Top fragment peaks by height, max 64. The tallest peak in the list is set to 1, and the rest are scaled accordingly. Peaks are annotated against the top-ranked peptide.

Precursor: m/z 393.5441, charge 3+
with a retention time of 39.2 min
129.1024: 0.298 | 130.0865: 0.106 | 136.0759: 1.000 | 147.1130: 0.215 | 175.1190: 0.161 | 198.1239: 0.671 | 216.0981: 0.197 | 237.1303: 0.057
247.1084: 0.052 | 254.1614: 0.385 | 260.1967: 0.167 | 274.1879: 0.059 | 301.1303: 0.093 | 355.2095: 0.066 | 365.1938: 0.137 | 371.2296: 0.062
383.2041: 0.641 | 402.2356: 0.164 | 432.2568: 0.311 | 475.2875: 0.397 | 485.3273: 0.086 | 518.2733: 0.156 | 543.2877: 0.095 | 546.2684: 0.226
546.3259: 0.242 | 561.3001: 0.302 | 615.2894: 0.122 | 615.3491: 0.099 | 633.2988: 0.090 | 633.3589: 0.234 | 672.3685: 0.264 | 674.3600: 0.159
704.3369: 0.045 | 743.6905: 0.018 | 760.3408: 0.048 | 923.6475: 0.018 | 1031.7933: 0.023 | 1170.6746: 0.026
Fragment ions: y1-H2O 129.1024, y1-NH3 130.0865, imm(Y) 136.0759, y1 147.1130, SQ internal 216.0981, b2 254.1614, y2 260.1967, a3 355.2095, b3-H2O 365.1938, y3-NH3 371.2296, b3 383.2041, y4 475.2875, a4 518.2733, b4 546.2684, y5 546.3259, b5-H2O 615.2894, y6-H2O 615.3491, b5 633.2988, y6 633.3589, b6 704.3369
Candidates:
- RPEYSASQLK | 99%
Mods: none | Precursor error: +1.1 ppm | Intensity explained: 65% | Backbone bonds with an ion: 7 of 9 | Protein match: Poly [ADP-ribose] polymerase 1 (PARP1, P09874) | Taxon: Homo sapiens | Neutral mass: 1177.610 Da | Peptide ends: one end was not made by the enzyme

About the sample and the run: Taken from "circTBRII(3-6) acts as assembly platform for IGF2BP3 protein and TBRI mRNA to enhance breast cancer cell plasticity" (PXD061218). Species sampled: Homo sapiens. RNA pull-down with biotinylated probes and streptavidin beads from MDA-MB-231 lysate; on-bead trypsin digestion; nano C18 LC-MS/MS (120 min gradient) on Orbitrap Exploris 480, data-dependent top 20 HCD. Sample details: strain: MDA-MB-231; material: cell lysate; extract: RNA pull-down with biotinylated antisense probe, on-bead tryptic digest. The peptides come from proteins digested with trypsin. The peptide ions were fragmented by HCD; the mass spectrometer was Orbitrap Exploris 480.